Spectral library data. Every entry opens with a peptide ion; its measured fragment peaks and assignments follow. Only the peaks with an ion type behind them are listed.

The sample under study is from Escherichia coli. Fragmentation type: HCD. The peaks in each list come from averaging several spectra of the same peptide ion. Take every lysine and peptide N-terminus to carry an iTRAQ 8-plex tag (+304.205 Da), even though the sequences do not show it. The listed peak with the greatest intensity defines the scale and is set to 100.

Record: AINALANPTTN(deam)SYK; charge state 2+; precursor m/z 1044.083
<pre>
299.172 / 7 <internal-INA>
305.211 / 22 <cleaved tag>
348.253 / 9 <a1>
376.248 / 100 <b1>
451.317 / 30 <y1>
461.338 / 10 <a2>
614.382 / 13 <y2>
701.415 / 46 <y3>
759.506 / 7 <a5>
787.500 / 31 <b5>
816.442 / 15 <y4>
858.537 / 25 <b6>
972.579 / 34 <b7>
1115.593 / 23 <y7>
1300.676 / 7 <y9>
</pre>
Posterior probability: 99%

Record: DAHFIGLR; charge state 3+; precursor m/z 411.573
<pre>
110.072 / 100 <Imm-H>
158.093 / 10 <y1-NH3>
175.120 / 21 <y1>
181.109 / 3 <internal-AH-CO>
209.105 / 5 <internal-AH>
305.211 / 9 <cleaved tag>
314.672 / 5 <b3(2+)>
328.200 / 5 <y3-NH3>
345.226 / 7 <y3>
420.239 / 38 <b1>
458.311 / 12 <y4>
463.281 / 5 <a2>
491.277 / 18 <b2>
605.381 / 15 <y5>
</pre>
Posterior probability: 99%

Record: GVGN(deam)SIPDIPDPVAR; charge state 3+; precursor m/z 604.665
<pre>
169.134 / 6 <internal-PV-CO>
175.119 / 17 <y1>
185.093 / 18 <internal-PD-CO>
197.128 / 5 <internal-PV>
213.087 / 79 <internal-PD>
305.211 / 7 <cleaved tag>
326.172 / 9 <internal-IPD>
362.231 / 18 <b1>
425.252 / 6 <y4-NH3>
433.306 / 6 <a2>
442.278 / 100 <y4>
461.301 / 15 <b2>
518.322 / 12 <b3>
633.349 / 19 <b4>
654.359 / 38 <y6>
692.384 / 6 <a5>
702.372 / 20 <b5-H2O>
720.382 / 34 <b5>
767.443 / 13 <y7>
805.470 / 5 <a6>
833.468 / 11 <b6>
979.523 / 18 <y9>
1045.539 / 6 <b8>
</pre>
Posterior probability: 99%

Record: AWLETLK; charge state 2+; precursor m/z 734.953
<pre>
159.093 / 13 <Imm-W>
305.211 / 37 <cleaved tag>
376.249 / 100 <b1>
451.319 / 70 <y1>
534.336 / 15 <a2>
562.330 / 37 <b2>
564.404 / 20 <y2>
665.449 / 15 <y3>
675.416 / 16 <b3>
776.485 / 18 <y4-H2O>
794.495 / 12 <y4>
804.457 / 19 <b4>
907.582 / 14 <y5>
1093.659 / 12 <y6>
</pre>
Posterior probability: 99%

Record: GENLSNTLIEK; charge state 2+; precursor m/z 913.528
<pre>
305.212 / 55 <cleaved tag>
362.234 / 43 <b1>
451.319 / 100 <y1>
491.278 / 44 <b2>
580.364 / 45 <y2>
605.323 / 67 <b3>
690.415 / 21 <a4>
693.450 / 27 <y3>
718.406 / 44 <b4>
805.434 / 26 <b5>
905.021 / 20 <precursor-NH3(2+)>
919.485 / 31 <b6>
1002.524 / 20 <b7-H2O>
1020.532 / 43 <b7>
1133.620 / 43 <b8>
1246.698 / 25 <b9>
1375.745 / 22 <b10>
</pre>
Posterior probability: 99%